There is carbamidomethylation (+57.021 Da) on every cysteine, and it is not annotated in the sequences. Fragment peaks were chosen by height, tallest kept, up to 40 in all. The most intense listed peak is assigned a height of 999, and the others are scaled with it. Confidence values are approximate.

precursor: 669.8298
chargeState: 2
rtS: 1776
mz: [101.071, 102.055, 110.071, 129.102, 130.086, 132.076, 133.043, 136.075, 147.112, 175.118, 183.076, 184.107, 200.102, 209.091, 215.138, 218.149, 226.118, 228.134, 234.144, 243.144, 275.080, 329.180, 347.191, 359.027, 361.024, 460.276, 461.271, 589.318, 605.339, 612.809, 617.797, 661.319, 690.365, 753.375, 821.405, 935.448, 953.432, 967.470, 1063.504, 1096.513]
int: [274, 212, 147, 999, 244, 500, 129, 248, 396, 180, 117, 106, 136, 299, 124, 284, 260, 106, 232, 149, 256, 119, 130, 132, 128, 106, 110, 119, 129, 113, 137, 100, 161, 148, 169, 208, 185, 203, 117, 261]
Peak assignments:
m/z 147.112: y1
m/z 234.144: y2
m/z 461.271: y4
m/z 753.375: y6
m/z 967.470: y8
m/z 1096.513: y9
m/z 612.809: y10++
m/z 243.144: b2
m/z 129.102: y1-H2O
m/z 130.086: y1-NH3
m/z 226.118: b2-NH3
m/z 661.319: parent-NH3++
m/z 102.055: imm. E
m/z 136.075: imm. Y
Candidate peptides: {"NKEDVYENLSK": "99%"}
Modified residues: none | Molecular formula: C57H91N15O22 | Calculated monoisotopic mass: 1337.6463 Da | Matched intensity: 45% | Neutral mass: 1337.645 Da | Order not shown by the fragments: D4-V5, Y6-E7, N8-L9
Another precursor seems to contribute: NCQNMTEIEAK [z=2] - y2 218.149, b2 275.080, y3 347.191, y4 460.276, y5 589.318, y6 690.365, y7 821.405, y8 935.448, y9 1063.504

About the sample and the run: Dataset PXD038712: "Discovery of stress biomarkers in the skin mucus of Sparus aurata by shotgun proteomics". The specimen is from Sparus aurata. Experimental condition: material: skin mucus; treatment: hypoxia. Protease for the digest: trypsin. Measured on Q Exactive.